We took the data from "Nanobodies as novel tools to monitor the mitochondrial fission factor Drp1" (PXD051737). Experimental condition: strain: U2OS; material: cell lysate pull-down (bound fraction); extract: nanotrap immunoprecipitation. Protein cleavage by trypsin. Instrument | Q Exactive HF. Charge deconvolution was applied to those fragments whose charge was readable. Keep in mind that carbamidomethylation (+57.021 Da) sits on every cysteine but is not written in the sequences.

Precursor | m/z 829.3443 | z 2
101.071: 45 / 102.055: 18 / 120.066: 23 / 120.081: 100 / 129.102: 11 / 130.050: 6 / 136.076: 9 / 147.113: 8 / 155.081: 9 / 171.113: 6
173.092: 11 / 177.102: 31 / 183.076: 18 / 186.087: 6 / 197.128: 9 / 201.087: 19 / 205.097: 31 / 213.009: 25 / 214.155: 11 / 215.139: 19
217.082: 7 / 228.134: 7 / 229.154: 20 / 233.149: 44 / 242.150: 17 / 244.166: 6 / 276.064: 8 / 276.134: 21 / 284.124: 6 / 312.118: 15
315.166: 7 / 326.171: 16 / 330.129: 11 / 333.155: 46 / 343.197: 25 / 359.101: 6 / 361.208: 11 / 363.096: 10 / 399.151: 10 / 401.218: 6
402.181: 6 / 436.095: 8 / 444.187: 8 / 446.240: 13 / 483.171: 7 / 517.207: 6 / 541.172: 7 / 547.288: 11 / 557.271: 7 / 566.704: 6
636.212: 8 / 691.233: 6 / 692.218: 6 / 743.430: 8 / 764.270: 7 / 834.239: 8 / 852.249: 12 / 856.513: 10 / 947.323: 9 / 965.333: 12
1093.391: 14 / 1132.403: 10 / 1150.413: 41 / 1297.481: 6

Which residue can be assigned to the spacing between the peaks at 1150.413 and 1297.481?
The gap equals 147.068 and corresponds to phenylalanine (F), which has a residue mass of 147.068.

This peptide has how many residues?
Number of residues: 14.

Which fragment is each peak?
120.066  y1 +T
233.149  y2 +L
361.208  y3 +Q
201.087  b2 +EA
330.129  b3 +E
692.218  b6 +SCD
852.249  b7 +C
965.333  b8 +L
1093.391  b9 +Q
1150.413  b10 +G
1297.481  b11 +F
215.139  y2-H2O
343.197  y3-H2O
547.288  y5-H2O
183.076  b2-H2O
312.118  b3-H2O
399.151  b4-H2O
834.239  b7-H2O
947.323  b8-H2O
1132.403  b10-H2O
102.055  a1
173.092  a2
177.102  int(GF-CO)
186.087  int(QG)
205.097  int(GF)
214.155  int(LQ-CO)
217.082  int(ES)
242.150  int(LQ)
276.064  int(CD)
276.134  int(FQ)
333.155  int(QGF)
363.096  int(SCD)
402.181  int(CLQ)
436.095  int(CDC)
446.240  int(LQGF)
517.207  int(DCLQ)
101.071  immonium Q
120.081  immonium F

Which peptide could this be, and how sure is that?
EAESCDCLQGFQLT, probability 0.99

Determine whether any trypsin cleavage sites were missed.
No site was missed.

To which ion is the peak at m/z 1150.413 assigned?
m/z 1150.413 is identified as b10, representing the first 10 residues (EAESCDCLQG), charge 1+.